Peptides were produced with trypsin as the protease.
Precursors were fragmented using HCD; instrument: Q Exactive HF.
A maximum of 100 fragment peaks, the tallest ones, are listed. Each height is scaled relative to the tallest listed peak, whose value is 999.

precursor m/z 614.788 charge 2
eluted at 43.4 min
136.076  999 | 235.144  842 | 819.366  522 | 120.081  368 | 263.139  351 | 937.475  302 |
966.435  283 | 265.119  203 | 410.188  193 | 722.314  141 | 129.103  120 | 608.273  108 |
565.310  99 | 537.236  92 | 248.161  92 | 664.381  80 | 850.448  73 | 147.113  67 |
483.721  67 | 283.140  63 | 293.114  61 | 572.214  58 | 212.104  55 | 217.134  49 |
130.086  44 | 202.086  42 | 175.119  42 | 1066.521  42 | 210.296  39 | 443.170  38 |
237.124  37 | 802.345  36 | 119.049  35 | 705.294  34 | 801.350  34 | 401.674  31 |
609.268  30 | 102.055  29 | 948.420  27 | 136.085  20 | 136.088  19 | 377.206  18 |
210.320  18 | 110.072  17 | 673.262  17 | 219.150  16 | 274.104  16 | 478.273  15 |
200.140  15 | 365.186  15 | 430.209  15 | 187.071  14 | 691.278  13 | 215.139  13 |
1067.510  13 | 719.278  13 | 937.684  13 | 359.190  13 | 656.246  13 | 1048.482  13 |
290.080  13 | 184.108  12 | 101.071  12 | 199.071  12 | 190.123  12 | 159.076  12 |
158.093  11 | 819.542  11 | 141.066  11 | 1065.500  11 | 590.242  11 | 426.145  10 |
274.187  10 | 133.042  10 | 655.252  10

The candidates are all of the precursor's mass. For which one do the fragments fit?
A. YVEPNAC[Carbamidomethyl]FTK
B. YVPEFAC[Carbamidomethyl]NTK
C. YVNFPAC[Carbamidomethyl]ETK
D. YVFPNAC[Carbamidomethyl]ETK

The peptide is YVFPNAC[Carbamidomethyl]ETK (D). The matched b and y ions number 6 for A, 6 for B, 9 for C and 12 for D.

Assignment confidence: 0.99
Peak assignments:
| m/z | ion |
|---|---|
| 147.113 | y1 |
| 248.161 | y2 |
| 377.206 | y3 |
| 537.236 | y4 |
| 608.273 | y5 |
| 722.314 | y6 |
| 819.366 | y7 |
| 410.188 | y7(2+) |
| 966.435 | y8 |
| 483.721 | y8(2+) |
| 1065.500 | y9 |
| 263.139 | b2 |
| 129.103 | y1-H2O |
| 130.086 | y1-NH3 |
| 359.190 | y3-H2O |
| 705.294 | y6-NH3 |
| 801.350 | y7-H2O |
| 802.345 | y7-NH3 |
| 401.674 | y7-NH3(2+) |
| 948.420 | y8-H2O |
| 1048.482 | y9-NH3 |
| 235.144 | a2 |
| 184.108 | internal PN-CO |
| 212.104 | internal PN |
| 283.140 | internal PNA |
| 290.080 | internal C[Carbamidomethyl]E |
| 430.209 | internal FPNA |
| 443.170 | internal PNAC[Carbamidomethyl] |
| 572.214 | internal PNAC[Carbamidomethyl]E |
| 673.262 | internal PNAC[Carbamidomethyl]ET |
| 102.055 | Imm-E |
| 120.081 | Imm-F |
| 133.042 | Imm-C(cam) |
| 136.076 | Imm-Y |